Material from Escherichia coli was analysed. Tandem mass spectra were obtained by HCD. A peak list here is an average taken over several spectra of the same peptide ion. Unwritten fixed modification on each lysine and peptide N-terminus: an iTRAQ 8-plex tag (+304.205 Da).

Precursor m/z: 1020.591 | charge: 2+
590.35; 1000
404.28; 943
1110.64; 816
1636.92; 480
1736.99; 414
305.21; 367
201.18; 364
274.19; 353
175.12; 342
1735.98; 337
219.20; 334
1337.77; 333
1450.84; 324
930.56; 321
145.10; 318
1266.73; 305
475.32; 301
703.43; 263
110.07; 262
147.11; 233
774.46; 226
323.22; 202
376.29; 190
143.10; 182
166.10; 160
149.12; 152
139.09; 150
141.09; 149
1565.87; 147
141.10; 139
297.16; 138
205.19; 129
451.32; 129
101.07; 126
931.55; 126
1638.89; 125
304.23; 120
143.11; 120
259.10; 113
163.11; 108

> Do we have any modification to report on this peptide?
No modification to report.

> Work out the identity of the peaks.
590.35 (b3+), 404.28 (b1+), 1110.64 (y10+), 1636.92 (y16+), 305.21 (tag ion), 274.19 (y2+), 175.12 (y1+), 1337.77 (y13+), 1450.84 (y14+), 930.56 (b7+), 1266.73 (y12+), 475.32 (b2+), 703.43 (b4+), 774.46 (b5+), 376.29 (a1+), 1565.87 (y15+), 297.16 (int PAQ), 101.07 (imm. Q), 931.55 (b7+ M+1)

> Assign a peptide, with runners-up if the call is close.
VADIAGVPAQINIAEVR (0.99)

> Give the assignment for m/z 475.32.
m/z 475.32 is assigned as b2+, that is, the first 2 residues (VA), charge 1+.

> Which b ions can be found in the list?
b1, b2, b3, b4, b5 and b7.

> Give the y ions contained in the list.
y1, y2, y10, y12, y13, y14, y15 and y16.

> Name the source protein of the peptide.
Small ribosomal subunit protein uS3 (rpsC, P0A7V3), residues 91 to 107.